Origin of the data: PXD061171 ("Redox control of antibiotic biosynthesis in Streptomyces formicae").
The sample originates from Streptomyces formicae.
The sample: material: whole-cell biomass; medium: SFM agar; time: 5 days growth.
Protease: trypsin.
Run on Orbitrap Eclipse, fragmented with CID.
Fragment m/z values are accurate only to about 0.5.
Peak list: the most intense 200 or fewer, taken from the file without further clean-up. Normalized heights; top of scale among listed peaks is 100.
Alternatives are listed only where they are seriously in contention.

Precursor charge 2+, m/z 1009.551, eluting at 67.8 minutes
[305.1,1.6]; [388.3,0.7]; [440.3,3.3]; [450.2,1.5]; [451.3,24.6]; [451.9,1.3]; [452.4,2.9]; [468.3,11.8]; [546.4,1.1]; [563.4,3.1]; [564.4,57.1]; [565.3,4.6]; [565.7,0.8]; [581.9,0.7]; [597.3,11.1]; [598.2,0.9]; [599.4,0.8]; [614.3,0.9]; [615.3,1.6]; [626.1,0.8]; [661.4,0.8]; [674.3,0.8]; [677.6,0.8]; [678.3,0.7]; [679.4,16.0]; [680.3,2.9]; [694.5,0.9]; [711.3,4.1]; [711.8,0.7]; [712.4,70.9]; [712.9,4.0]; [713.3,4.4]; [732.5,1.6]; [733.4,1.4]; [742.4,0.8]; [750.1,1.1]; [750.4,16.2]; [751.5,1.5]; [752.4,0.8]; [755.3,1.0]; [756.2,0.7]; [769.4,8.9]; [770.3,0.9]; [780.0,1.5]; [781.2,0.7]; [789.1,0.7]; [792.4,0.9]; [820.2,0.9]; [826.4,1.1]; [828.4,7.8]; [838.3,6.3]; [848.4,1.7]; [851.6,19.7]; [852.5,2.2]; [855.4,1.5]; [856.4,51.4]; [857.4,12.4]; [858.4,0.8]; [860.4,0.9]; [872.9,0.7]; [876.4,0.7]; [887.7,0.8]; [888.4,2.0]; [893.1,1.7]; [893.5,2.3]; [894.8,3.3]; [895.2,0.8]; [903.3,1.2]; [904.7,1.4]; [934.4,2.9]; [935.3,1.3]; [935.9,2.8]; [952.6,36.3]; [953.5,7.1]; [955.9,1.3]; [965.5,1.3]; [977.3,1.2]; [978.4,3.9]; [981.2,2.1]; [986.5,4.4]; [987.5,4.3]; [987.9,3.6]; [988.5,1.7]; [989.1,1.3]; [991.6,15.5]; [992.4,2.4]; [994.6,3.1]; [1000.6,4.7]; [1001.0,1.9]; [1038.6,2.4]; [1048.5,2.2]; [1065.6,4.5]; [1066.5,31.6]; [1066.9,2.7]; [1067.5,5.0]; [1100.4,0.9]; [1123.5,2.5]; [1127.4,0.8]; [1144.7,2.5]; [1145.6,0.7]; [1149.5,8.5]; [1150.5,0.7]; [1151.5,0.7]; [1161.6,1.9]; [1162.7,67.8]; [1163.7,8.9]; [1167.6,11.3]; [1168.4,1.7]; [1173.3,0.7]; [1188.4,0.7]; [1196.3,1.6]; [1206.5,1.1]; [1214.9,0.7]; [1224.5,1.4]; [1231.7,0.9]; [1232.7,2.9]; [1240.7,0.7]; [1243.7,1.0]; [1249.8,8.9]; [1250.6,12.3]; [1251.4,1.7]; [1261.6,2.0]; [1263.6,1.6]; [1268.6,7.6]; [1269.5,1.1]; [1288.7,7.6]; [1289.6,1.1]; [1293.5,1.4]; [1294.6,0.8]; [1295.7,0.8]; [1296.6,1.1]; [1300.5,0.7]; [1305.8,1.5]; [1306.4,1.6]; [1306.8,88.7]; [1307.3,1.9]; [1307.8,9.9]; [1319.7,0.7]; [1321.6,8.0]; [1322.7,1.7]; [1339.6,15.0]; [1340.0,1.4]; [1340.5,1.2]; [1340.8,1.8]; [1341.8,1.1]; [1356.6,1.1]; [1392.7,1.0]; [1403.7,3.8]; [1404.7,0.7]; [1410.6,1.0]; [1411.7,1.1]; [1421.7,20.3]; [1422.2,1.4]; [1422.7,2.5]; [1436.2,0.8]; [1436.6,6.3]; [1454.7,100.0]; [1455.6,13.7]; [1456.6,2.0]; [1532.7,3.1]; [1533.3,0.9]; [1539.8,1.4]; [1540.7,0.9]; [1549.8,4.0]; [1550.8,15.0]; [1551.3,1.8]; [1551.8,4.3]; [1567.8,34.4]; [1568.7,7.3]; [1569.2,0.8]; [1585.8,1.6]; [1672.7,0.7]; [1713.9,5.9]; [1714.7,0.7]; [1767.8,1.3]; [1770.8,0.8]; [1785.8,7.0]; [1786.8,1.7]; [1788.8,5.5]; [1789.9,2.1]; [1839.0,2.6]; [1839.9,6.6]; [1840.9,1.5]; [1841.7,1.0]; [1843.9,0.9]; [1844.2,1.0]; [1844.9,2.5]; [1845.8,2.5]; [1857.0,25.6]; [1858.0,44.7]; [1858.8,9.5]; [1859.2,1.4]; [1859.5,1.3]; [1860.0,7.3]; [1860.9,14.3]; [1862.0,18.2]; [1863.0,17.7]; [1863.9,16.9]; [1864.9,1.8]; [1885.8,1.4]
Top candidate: [TMTpro]-YEDGSPITTADIK[TMTpro]
Certainty: confident, 99%
Mods: a TMTpro tag on the N-terminus and a TMTpro tag on K13; Formula: C77[13C]14H146N16[15N]4O30; Calculated mass: 2017.0865 Da; Intensity explained: 68%; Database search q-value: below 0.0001; Order not fixed by the main ion series: none
Peak labels: 451.3 y(1) | 564.4 y(2) | 679.4 y(3) | 750.4 y(4) | 851.6 y(5) | 952.6 y(6) | 1065.6 y(7) | 1162.7 y(8) | 1249.8 y(9) | 1306.8 y(10) | 1421.7 y(11) | 711.3 y(11)++ | 1550.8 y(12) | 468.3 b(1) | 597.3 b(2) | 712.4 b(3) | 769.4 b(4) | 856.4 b(5) | 1066.5 b(7) | 1167.6 b(8) | 1268.6 b(9) | 1339.6 b(10) | 1454.7 b(11) | 1567.8 b(12) | 1144.7 y(8)-H2O | 1232.7 y(9)-NH3 | 1288.7 y(10)-H2O | 1403.7 y(11)-H2O | 838.3 b(5)-H2O | 1048.5 b(7)-H2O | 1149.5 b(8)-H2O | 1250.6 b(9)-H2O | 1321.6 b(10)-H2O | 1436.6 b(11)-H2O | 1549.8 b(12)-H2O | 440.3 a(1) | 828.4 a(5) | 1038.6 a(7) | 1000.6 precursor-H2O++ | 565.3 y(2) iso1 | 598.2 b(2) iso1 | 680.3 y(3) iso1 | 770.3 b(4) iso1 | 852.5 y(5) iso1 | 857.4 b(5) iso1 | 1150.5 b(8)-H2O iso1 | 1163.7 y(8) iso1 | 1168.4 b(8) iso1 | 1269.5 b(9) iso1 | 1289.6 y(10)-H2O iso1 | 1322.7 b(10)-H2O iso1 | 1455.6 b(11) iso1 | 1568.7 b(12) iso1